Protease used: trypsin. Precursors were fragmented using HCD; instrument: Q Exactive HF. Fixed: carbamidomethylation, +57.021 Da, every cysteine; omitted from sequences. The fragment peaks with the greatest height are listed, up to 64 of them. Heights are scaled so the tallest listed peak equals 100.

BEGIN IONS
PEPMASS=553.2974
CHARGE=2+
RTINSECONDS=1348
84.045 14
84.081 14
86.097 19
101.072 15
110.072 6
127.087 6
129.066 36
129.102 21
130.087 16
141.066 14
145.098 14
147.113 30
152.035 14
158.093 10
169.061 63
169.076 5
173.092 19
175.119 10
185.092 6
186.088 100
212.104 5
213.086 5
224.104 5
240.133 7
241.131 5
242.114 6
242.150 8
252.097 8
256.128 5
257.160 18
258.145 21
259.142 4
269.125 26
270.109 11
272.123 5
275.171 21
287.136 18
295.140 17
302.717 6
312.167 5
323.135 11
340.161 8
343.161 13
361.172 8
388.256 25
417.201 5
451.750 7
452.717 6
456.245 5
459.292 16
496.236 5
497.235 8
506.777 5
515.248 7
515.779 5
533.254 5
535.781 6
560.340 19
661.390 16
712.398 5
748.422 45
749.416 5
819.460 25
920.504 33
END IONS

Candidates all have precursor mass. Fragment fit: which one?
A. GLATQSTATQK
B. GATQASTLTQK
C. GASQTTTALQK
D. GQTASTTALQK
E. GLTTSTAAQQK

Answer: D

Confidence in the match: very high, 99%
Peak identities:
y1 +K 147.113
y2 +Q 275.171
y3 +L 388.256
y4 +A 459.292
y5 +T 560.340
y6 +T 661.390
y7 +S 748.422
y8 +A 819.460
y9 +T 920.504
b2 +GQ 186.088
b3 +T 287.136
y1-H2O 129.102
y1-NH3 130.087
y2-H2O 257.160
y2-NH3 258.145
y9-H2O²⁺ 451.750
y10-H2O²⁺ 515.779
b2-NH3 169.061
b3-H2O 269.125
b3-NH3 270.109
b4-H2O 340.161
a2 158.093
a3 259.142
int. TA-CO 145.098
int. TA 173.092
int. LQ 242.150
int. TAST 361.172
imm. Q-NH3 84.045
imm. K-NH3 84.081
imm. L/I 86.097
imm. Q 101.072